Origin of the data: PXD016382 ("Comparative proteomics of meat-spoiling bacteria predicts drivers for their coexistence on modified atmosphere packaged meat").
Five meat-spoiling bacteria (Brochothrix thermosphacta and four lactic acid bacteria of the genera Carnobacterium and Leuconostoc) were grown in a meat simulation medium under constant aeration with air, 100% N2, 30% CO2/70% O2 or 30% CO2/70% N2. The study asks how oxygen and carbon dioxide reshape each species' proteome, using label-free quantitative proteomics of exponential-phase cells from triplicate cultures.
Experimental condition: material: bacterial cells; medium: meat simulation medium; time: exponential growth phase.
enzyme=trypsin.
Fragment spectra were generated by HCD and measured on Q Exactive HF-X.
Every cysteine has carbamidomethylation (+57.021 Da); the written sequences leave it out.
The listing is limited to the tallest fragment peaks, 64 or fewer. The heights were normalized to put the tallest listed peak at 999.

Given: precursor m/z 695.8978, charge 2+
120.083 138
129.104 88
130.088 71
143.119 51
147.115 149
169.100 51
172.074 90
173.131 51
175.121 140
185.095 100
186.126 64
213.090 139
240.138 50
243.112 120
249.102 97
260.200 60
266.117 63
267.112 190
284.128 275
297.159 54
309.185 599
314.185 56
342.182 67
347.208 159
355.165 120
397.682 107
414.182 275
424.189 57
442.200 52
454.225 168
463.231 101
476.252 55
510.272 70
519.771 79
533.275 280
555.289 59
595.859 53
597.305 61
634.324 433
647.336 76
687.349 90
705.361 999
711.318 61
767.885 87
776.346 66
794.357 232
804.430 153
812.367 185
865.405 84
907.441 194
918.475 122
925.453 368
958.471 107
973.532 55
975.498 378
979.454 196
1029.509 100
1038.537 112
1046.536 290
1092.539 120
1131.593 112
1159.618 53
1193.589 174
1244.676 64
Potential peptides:
1. AENRFELISAIK [0.90]
Elemental formula: C62H103N17O19
Theoretical neutral mass: 1389.7616 Da
Share of listed intensity explained: 8%
Backbone bonds with an ion: 3 of 11
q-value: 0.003
Neutral mass: 1389.781 Da
Order not shown by the fragments: A1-E2, N3-A10
Fragment assignments:
- imm(F), 120.083
- y1-H2O, 129.104
- y1-NH3, 130.088
- y1, 147.115
- y2, 260.200
- y10 2+, 595.859
- b10, 1131.593
- b11, 1244.676
Likely interfering peptide: EHFPEATLIAGNVATGEATR (3+, m/z 695.36): y1 175.121, b2 267.112, y3 347.208, b3 414.182, y4 476.252, y5 533.275, y6 634.324, y7 705.361, b6 711.318, y8 804.430, b7 812.367, y9 918.475, b8 925.453, y10 975.498, b9 1038.537, y11 1046.536, y12 1159.618